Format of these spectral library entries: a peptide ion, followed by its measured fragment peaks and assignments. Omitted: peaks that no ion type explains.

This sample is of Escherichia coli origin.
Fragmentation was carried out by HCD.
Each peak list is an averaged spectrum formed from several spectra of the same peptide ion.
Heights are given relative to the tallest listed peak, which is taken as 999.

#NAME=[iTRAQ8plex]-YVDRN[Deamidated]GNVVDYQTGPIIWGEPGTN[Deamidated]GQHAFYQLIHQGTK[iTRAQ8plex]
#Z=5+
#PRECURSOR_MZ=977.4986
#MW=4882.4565
101.072, 167 "immonium Q"
110.072, 684 "immonium H"
136.077, 460 "immonium Y"
155.083, 330 "int GP"
159.093, 999 "immonium W"
183.151, 625 "int PI-CO"
211.146, 193 "int PI"
268.167, 181 "int GPI"
305.212, 340 "whole tag"
373.153, 153 "int WGE"
437.759, 281 "y(5)++"
451.320, 369 "y(1)"
477.249, 146 "b(5)++"
609.391, 490 "y(3)"
612.324, 221 "b(8)++"
661.856, 264 "b(9)++"
682.371, 160 "b(3)"
719.368, 816 "b(10)++"
737.452, 272 "y(4)"
768.075, 546 "y(18)+++"
800.909, 217 "b(11)++"
864.933, 488 "b(12)++"
874.509, 570 "y(5)"
906.451, 181 "b(13)-H2O++"
915.456, 275 "b(13)++"
934.966, 210 "b(14)-H2O++"
943.969, 786 "b(14)++"
953.505, 305 "b(5)"
966.532, 321 "y(14)++"
992.487, 144 "b(15)++"
1024.058, 148 "y(15)++"
1024.547, 228 "y(15)++ isotope"
1049.040, 586 "b(16)++"
1105.577, 236 "b(17)++"
1151.608, 603 "y(18)++"
1244.645, 177 "y(20)++"
1337.692, 165 "y(21)++"
1338.173, 244 "y(21)++ isotope"
1437.743, 216 "b(10)"
Conf.: almost certain